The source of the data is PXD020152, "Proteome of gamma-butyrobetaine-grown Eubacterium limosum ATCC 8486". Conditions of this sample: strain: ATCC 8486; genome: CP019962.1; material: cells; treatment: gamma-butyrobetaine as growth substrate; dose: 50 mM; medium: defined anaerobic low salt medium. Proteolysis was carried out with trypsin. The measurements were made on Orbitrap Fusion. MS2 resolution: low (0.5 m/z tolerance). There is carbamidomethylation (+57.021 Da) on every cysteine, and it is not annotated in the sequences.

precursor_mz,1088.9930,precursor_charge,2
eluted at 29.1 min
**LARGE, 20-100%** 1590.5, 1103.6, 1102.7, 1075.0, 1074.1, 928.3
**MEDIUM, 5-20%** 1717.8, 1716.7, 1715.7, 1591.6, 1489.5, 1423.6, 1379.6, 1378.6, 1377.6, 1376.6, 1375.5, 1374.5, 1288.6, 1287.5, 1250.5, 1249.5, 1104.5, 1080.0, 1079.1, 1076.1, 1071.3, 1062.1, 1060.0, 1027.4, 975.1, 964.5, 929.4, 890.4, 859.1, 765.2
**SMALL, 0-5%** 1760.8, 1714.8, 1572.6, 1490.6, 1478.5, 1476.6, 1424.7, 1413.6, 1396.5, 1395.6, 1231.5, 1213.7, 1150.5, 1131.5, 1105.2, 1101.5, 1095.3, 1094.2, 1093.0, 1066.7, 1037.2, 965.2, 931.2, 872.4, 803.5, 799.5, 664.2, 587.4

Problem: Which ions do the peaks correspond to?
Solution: 664.2 [y6] | 765.2 [y7 +T] | 928.3 [y8 +Y] | 1027.4 [y9 +V] | 1287.5 [y11 +PY] | 1374.5 [y12 +S] | 1489.5 [y13 +D] | 1590.5 [y14 +T] | 1760.8 [y16 +GI] | 975.1 [y18^2 +ST] | 803.5 [b8] | 890.4 [b9 +S] | 1150.5 [b11 +PY] | 1249.5 [b12 +V] | 1572.6 [y14-18] | 872.4 [b9-18] | 1231.5 [b12-18] | 929.4 [y8 isotope] | 1250.5 [b12 isotope] | 1288.6 [y11 isotope] | 1375.5 [y12 isotope] | 1490.6 [y13 isotope] | 1591.6 [y14 isotope]

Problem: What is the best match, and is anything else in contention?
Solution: IDSTGITDSPYVYTDEDGTK
ID confidence: near certain, 99%

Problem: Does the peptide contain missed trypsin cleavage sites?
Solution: The peptide contains none.

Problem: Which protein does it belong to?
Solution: Uncharacterized protein (B2M23_00660, A0AAC9QR19), residues 586 to 605.

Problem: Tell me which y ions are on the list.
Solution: y6, y7, y8, y9, y11, y12, y13, y14, y16 and y18.

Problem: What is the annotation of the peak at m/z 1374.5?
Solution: That's y12 at m/z 1374.5, in other words the last 12 residues (SPYVYTDEDGTK), charge 1+.